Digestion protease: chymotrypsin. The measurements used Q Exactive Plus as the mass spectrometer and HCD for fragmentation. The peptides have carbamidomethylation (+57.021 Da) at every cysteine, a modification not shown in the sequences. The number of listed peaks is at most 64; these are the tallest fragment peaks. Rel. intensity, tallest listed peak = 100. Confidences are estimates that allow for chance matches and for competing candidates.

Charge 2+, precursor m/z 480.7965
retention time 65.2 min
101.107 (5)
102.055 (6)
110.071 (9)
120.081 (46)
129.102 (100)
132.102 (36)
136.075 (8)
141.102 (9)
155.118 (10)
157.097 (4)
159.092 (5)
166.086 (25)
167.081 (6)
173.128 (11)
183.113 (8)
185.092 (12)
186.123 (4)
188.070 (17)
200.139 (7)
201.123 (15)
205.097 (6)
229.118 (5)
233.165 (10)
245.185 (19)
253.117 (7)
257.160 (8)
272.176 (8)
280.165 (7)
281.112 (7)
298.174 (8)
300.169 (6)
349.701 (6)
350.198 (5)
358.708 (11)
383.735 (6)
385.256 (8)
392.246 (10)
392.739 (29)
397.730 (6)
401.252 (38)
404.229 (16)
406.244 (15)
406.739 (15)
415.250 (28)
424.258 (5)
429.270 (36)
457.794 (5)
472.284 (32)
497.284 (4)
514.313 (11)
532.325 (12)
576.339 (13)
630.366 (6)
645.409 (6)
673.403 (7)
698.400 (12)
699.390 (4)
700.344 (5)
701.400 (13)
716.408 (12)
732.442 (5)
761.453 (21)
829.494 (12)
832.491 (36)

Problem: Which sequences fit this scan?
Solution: KAGKFPSLL (prob. 99%)

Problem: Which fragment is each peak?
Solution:
Imm-F: 120.081
y1: 132.102
y4: 429.270
y8: 832.491
p-NH3^2: 472.284
b8^2: 415.250
y7: 761.453
y2: 245.185
int. AGKF: 404.229
b8-H2O^2: 406.244
int. SL: 201.123
b8-NH3^2: 406.739
y5: 576.339
b8: 829.494
b7-H2O: 698.400
b5: 532.325
int. PS: 185.092
b7: 716.408
b5-H2O: 514.313
b7^2: 358.708
int. SL-CO: 173.128
b4: 385.256
b2-NH3: 183.113
int. PSL: 298.174
b3: 257.160
int. PSL-H2O: 280.165
b2: 200.139
int. PS-H2O: 167.081
b7-H2O^2: 349.701
b7-NH3^2: 350.198
a1: 101.107
int. PS-CO: 157.097
int. GK: 186.123

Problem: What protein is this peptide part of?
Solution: Large ribosomal subunit protein uL1 (RPL10A, P62906), residues 130 to 138.

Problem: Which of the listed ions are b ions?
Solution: b2, b3, b4, b5, b7 and b8.

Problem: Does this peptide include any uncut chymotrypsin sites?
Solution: Missed cleavages: 1; C-terminal to L8.

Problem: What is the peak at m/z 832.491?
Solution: That peak, m/z 832.491, is y8: the last 8 residues (AGKFPSLL), charge 1+.